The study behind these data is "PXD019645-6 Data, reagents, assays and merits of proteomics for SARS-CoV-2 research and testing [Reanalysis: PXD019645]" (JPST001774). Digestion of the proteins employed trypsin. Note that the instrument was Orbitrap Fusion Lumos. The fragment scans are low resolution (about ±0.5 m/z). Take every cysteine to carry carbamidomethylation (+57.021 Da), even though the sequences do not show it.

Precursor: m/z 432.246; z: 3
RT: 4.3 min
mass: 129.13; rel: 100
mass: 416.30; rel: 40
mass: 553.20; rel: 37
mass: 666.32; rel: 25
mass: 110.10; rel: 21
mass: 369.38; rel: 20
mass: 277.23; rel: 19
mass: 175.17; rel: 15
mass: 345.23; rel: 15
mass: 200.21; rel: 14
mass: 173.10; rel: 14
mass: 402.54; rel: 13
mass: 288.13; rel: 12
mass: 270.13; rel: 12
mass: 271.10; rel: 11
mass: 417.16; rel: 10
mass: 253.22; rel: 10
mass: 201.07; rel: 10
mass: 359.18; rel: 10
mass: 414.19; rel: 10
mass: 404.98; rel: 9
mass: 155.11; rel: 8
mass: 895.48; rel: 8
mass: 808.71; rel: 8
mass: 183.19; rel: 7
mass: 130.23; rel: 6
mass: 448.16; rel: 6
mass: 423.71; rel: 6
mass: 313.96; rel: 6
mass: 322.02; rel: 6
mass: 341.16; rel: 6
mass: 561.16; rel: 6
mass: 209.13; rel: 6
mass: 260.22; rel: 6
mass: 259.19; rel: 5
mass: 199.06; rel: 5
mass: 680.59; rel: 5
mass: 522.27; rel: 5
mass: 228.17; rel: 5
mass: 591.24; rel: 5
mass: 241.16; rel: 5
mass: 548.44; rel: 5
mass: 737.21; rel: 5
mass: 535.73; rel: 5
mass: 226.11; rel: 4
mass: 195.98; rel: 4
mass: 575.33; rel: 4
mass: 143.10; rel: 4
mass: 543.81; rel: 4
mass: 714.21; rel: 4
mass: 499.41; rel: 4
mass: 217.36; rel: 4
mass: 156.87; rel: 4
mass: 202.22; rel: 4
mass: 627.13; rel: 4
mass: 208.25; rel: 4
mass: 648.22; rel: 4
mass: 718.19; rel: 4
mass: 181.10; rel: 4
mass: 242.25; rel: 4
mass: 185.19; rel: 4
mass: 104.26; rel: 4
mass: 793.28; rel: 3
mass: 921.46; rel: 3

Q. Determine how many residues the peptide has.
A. 13 residues long.

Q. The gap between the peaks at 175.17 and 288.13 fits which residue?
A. Observed 112.96, residue mass 113.08, matched to leucine or isoleucine (L/I).

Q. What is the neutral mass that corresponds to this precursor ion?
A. First m/z − 1.00728, then × 3: 1293.716 Da.

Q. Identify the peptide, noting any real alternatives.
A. AKAESAALHAGLR
Posterior probability: 0.99

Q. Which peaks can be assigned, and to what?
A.
175.17  y(1) +R
288.13  y(2) +L
345.23  y(3) +G
173.10  y(3)^2
416.30  y(4) +A
553.20  y(5) +H
277.23  y(5)^2
666.32  y(6) +L
369.38  y(7)^2 +A
404.98  y(8)^2 +A
895.48  y(9) +S
548.44  y(11)^2 +AE
200.21  b(2) +AK
183.19  b(2)-NH3
253.22  b(3)-H2O
270.13  y(2)-H2O or y(8)^3
110.10  imm H
417.16  y(4) iso1

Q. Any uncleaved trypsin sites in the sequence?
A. 1 found, after K2.

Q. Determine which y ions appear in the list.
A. y1, y2, y3, y4, y5, y6, y7, y8, y9 and y11.

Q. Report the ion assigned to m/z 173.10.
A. The signal at m/z 173.10 corresponds to y(3)^2, namely the last 3 residues (GLR), charge 2+.

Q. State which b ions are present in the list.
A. b2.